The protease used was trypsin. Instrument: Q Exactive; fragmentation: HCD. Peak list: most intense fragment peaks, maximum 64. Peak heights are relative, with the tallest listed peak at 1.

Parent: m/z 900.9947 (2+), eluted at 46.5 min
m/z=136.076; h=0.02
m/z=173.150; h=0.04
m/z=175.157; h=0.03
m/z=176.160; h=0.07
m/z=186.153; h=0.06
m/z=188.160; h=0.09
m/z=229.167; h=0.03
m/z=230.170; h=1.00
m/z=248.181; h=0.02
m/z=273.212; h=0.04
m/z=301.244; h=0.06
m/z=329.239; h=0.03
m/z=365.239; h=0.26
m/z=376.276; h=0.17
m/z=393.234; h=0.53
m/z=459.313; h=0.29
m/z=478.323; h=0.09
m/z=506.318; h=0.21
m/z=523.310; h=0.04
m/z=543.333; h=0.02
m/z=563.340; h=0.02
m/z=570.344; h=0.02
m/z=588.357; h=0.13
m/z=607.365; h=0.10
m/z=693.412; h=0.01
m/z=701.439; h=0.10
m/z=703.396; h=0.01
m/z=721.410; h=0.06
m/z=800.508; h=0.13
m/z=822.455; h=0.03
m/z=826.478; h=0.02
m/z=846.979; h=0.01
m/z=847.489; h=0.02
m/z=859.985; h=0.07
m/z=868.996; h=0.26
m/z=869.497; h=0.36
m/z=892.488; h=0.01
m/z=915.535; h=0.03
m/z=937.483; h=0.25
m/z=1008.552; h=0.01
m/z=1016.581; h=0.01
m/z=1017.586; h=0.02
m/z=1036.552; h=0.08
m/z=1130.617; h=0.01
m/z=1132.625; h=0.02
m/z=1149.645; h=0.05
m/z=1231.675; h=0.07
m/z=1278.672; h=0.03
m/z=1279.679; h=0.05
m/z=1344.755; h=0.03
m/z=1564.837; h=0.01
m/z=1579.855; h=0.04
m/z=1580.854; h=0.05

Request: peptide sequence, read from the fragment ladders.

Precursor m/z 900.9947, charge 2+, neutral mass 1799.975 Da.

The b series is read from the N-terminus and starts from a proton (1.007):
b1 393.234: +392.227 = Y with the terminal +229.16
b2 506.318: +113.084 = L/I
b3 607.365: +101.047 = T
b4 721.410: +114.045 = N
b5 822.455: +101.045 = T
b6 937.483: +115.028 = D
b7 1036.552: +99.069 = V
b8 1149.645: +113.093 = L/I
b9 1278.672: +129.027 = E
The gap from the last b ion to the whole peptide (MH+, less water) is 504.30, which corresponds to maybe K(+229.16) + M(+15.99); order not shown

Reading, N- to C-terminus: [+229.1629]-YLTNTDVLE(504.30 Da) (unresolved stretches are given as masses). L stands for leucine or isoleucine, which have the same mass.

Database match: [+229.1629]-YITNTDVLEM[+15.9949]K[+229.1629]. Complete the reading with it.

504.30: M[+15.9949]K[+229.1629], 504.293 by calculation
Total: 1799.974 Da calculated, 1799.975 Da from the precursor.

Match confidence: secure, 99%
Peak identities: 136.076 (Y immonium), 230.170 (tag ion), 365.239 (a1), 376.276 (y1), 393.234 (b1), 459.313 (y2-CH4SO), 478.323 (a2), 506.318 (b2), 523.310 (y2), 588.357 (y3-CH4SO), 607.365 (b3), 693.412 (a4), 701.439 (y4-CH4SO), 703.396 (b4-H2O), 721.410 (b4), 800.508 (y5-CH4SO), 822.455 (b5), 868.996 (precursor-CH4SO²⁺), 869.497 (precursor-CH4SO²⁺ iso1), 892.488 (precursor-NH3²⁺), 915.535 (y6-CH4SO), 937.483 (b6), 1008.552 (a7), 1016.581 (y7-CH4SO), 1036.552 (b7), 1149.645 (b8), 1231.675 (y9-CH4SO), 1278.672 (b9), 1279.679 (b9 iso1), 1344.755 (y10-CH4SO)